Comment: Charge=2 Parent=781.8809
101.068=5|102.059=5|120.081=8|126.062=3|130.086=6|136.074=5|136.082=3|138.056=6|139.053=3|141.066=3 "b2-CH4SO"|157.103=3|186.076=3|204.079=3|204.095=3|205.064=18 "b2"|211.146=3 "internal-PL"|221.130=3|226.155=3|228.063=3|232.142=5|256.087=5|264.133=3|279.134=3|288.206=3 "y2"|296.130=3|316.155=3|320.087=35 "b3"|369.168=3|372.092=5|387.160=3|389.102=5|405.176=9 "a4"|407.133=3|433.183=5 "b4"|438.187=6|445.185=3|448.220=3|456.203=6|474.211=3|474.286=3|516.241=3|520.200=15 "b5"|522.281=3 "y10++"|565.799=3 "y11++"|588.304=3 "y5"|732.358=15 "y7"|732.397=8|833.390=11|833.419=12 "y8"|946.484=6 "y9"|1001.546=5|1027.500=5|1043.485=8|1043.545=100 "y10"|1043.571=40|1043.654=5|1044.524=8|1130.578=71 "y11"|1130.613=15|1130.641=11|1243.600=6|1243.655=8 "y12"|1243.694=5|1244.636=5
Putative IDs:
1) M[+15.9949]GDISPLTGSNGEIR (99%)
Mods: oxidation on M1 | Mass error: +4.2 ppm | Cleavages seen: 9 of 14 | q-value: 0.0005

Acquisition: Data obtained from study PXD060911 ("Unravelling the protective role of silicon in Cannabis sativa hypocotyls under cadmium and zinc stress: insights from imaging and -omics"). organism=Cannabis sativa. The sample: material: hypocotyl; treatment: cadmium + silicon. Protease for the digest: trypsin. For these measurements the instrument was TripleTOF 6600 and fragmentation was done by CID.